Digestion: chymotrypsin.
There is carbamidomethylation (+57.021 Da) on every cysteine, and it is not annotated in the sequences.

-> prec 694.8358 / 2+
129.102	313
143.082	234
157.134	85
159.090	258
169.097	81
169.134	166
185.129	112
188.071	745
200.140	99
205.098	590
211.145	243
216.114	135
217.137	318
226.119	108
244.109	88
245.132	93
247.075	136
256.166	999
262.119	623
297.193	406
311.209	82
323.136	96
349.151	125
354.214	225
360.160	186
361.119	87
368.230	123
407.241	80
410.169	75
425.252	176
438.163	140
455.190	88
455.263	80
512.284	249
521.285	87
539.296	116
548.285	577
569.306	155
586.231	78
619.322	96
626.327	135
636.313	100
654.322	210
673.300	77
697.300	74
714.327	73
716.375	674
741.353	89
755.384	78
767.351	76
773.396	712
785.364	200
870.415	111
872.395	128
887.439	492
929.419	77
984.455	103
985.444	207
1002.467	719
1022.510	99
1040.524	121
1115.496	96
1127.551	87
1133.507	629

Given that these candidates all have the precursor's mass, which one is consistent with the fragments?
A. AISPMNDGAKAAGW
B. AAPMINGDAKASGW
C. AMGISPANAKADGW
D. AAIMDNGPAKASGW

Chosen: D (AAIMDNGPAKASGW).

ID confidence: 0.99
Fragment assignments: b3 (256.166) | y10 (1002.467) | y8 (773.396) | y7 (716.375) | y11 (1133.507) | y2 (262.119) | y1 (205.098) | y5 (548.285) | y9 (887.439) | internal-PAK (297.193) | internal-IM-CO (217.137) | imm(W) (159.090) | internal-PAKASG (512.284) | b2 (143.082) | internal-GPAK (354.214) | y10-NH3 (985.444) | internal-IMD (360.160) | internal-MD (247.075) | y3 (349.151) | internal-PAKA (368.230) | b11 (1040.524) | internal-AI (185.129) | y9-NH3 (870.415) | internal-GPA (226.119) | y10-H2O (984.455) | b11-H2O (1022.510) | internal-AK (200.140) | y6 (619.322) | y11-H2O (1115.496) | internal-IM (245.132) | y2-H2O (244.109) | internal-MDN (361.119) | b12 (1127.551) | internal-AI-CO (157.134) | internal-PA (169.097) | internal-PAKAS (455.263) | y8-H2O (755.384) | b7 (673.300)